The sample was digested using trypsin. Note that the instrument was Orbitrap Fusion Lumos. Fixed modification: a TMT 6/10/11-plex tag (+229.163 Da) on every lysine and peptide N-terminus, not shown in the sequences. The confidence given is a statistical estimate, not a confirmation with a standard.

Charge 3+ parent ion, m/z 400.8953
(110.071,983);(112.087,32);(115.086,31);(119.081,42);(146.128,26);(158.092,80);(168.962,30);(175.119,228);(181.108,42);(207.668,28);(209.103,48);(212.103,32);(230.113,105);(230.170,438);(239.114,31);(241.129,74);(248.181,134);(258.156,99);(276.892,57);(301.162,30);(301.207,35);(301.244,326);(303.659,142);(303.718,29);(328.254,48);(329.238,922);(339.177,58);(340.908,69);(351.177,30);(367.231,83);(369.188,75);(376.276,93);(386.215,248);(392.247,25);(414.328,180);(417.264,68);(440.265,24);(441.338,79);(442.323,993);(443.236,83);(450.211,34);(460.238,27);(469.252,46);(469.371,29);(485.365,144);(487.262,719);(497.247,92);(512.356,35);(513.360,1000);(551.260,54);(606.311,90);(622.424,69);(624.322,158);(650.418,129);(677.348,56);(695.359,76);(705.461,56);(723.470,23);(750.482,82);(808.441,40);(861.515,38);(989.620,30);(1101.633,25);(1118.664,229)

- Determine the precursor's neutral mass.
  The expression (m/z − 1.00728) × 3 evaluates to 1199.664 Da.

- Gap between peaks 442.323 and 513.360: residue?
  Subtraction gives 71.037, which matches the residue mass of alanine (A) (71.037).

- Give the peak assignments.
  y1+ = 175.119; y3+ = 450.211; y4+ = 551.260; y5+++ = 230.113; b1+ = 329.238; b2+ = 442.323; b3+ = 513.360; b4+ = 650.418; b6++ = 440.265; y1-NH3+ = 158.092; y2-CH4SO+ = 258.156; y3-CH4SO+ = 386.215; y4-CH4SO+ = 487.262; y5-CH4SO+ = 624.322; y6-CH4SO+ = 695.359; y7-CH4SO+ = 808.441; b5-H2O++ = 367.231; b6-H2O+ = 861.515; a1+ = 301.244; a2+ = 414.328; a3+ = 485.365; a4+ = 622.424; internal AH-CO = 181.108; internal AH = 209.103; internal HT = 239.114; Imm-H = 110.071; Imm-R-NH3 = 112.087; whole tag = 230.170

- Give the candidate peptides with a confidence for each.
  VIAHTQM[+15.9949]R, 0.99